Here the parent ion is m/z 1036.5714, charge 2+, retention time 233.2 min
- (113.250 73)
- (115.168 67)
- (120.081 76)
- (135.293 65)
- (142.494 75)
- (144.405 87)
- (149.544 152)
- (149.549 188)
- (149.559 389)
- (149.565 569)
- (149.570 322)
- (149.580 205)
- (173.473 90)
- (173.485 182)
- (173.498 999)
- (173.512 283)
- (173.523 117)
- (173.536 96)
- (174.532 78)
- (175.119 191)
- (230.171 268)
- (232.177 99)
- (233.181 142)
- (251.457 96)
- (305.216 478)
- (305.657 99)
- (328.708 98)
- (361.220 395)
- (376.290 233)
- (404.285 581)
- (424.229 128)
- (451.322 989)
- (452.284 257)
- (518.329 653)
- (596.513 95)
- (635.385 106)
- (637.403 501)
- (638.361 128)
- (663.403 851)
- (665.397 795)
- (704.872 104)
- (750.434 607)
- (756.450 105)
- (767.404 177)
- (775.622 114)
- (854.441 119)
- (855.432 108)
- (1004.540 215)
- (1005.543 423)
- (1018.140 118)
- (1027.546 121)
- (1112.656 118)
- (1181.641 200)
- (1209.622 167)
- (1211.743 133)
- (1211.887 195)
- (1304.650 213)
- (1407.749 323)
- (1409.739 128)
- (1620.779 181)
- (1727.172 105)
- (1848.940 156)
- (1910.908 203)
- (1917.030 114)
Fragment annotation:
- y1 +K(tmtpro), 451.322
- y3 +PD, 663.403
- y4 +S, 750.434
- y10, 1407.749
- b1 +(tmtpro)-V, 404.285
- b2 +N, 518.329
- b3 +F, 665.397
- b6 +PEN, 1005.543
- b8 +GF, 1209.622
- b10 +LS, 1409.739
- a1, 376.290
- a3, 637.403
- F immonium, 120.081
- intact tag, 305.216
Sequence: (tmtpro)-VNFPENGFLSPDK(tmtpro) (0.99)
Modifications: a TMTpro tag on the N-terminus and a TMTpro tag on K13
Calculated monoisotopic mass: 2071.1235 Da
Error: +2.3 ppm
Share of listed intensity explained: 43%
Source protein: DnaJ homolog subfamily A member 1 (Dnaja1, P63037)
Residues whose order the peaks leave open: P4-N6, G7-F8, P11-D12
Likely interfering peptide: (tmtpro)-FWESPDTVSQLDSVR (2+), giving y1 175.119, y3 361.220, b2 638.361, b3 767.404, b4 854.441, y9 1004.540

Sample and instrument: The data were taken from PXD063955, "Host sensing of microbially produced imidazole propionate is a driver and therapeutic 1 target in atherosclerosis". The sample derives from Mus musculus. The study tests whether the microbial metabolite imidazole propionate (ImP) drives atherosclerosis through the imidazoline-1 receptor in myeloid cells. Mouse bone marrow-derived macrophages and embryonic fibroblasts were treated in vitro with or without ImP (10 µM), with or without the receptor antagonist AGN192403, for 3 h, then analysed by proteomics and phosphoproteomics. Digested with trypsin. Tandem mass spectra were obtained on Orbitrap Fusion by means of HCD fragmentation.